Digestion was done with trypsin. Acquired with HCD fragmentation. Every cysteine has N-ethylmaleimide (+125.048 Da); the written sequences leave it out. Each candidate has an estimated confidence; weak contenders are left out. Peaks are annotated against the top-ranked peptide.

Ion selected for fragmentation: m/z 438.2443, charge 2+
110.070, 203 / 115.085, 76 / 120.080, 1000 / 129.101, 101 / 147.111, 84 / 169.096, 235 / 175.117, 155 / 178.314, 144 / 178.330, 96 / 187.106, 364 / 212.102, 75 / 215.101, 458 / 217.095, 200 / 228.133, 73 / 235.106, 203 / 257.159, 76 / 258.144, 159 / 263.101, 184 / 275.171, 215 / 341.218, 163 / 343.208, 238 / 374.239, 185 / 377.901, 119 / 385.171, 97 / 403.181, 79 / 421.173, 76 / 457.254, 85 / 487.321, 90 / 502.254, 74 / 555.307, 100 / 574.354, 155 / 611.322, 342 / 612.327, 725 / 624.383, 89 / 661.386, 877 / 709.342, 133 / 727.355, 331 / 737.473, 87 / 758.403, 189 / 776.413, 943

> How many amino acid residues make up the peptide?
8 residues in total.

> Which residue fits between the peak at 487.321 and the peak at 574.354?
The spacing of 87.033 matches serine (S), whose residue mass is 87.032.

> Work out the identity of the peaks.
129.101,y_1-H2O+
147.111,y_1+
187.106,a_2+
215.101,b_2+
228.133,VQ internal
257.159,y_2-H2O+
258.144,y_2-NH3+
275.171,y_2+
341.218,IVQ internal
374.239,y_3+
403.181,DSSI internal
487.321,y_4+
502.254,b_5+
574.354,y_5+
661.386,y_6+
758.403,y_7-H2O+
776.413,y_7+

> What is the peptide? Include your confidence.
#1 VDSSIVQK | very strong, 99%

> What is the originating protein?
BY PROTMAP: gi|342319036|gb|EGU10988.1| Proteophosphoglycan ppg4 [Rhodotorula glutinis ATCC 204091] (FGENESH: predicted gene_14.71, A0A0K3CQA3, Rhodotorula toruloides), residues 695 to 702 (shared; other genes: 1).

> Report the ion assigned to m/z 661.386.
The peak at m/z 661.386 is the ion y_6+, which here means the last 6 residues (SSIVQK), charge 1+.

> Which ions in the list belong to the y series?
y1, y2, y3, y4, y5, y6 and y7.

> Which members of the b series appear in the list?
b2 and b5.